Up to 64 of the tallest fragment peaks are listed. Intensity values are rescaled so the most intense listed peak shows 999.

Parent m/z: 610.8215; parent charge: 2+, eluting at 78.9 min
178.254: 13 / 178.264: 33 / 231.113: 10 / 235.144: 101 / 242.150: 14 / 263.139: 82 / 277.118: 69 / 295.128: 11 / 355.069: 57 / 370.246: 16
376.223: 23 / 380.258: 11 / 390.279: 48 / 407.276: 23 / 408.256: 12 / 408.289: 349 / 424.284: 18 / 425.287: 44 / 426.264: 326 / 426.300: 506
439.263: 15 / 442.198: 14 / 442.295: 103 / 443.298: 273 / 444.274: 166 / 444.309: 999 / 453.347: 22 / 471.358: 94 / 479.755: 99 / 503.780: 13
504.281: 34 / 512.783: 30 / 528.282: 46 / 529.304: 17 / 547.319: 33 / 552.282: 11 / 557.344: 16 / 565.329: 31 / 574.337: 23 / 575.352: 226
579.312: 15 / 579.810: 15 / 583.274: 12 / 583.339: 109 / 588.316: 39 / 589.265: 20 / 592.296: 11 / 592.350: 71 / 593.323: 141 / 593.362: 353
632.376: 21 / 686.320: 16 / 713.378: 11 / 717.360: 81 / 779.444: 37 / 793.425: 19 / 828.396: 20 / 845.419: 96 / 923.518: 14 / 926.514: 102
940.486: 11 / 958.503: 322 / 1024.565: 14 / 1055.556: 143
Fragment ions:
295.128	y2
442.198	y3
589.265	y4
717.360	y5
845.419	y6
958.503	y7
479.755	y7^2+
263.139	b2
376.223	b3
504.281	b4
632.376	b5
779.444	b6
926.514	b7
1055.556	b8
528.282	b8^2+
277.118	y2-18
828.396	y6-17
940.486	y7-18
235.144	a2
370.246	internal-IQK
552.282	internal-KFFE
Assignment: YVIQKFFEF
Reliability: high, 99%
Monoisotopic mass: 1219.6277 Da; Intensity explained: 24%

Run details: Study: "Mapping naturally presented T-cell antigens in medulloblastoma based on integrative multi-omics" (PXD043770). Species sampled: Homo sapiens. Recorded for this sample: material: brain tumor tissue; clinical group: medulloblastoma; extract: HLA class I immunoprecipitation (W6/32). The peptides under study were measured in the absence of a protease digestion step. Acquisition details: instrument Orbitrap Fusion Lumos, fragmentation CID.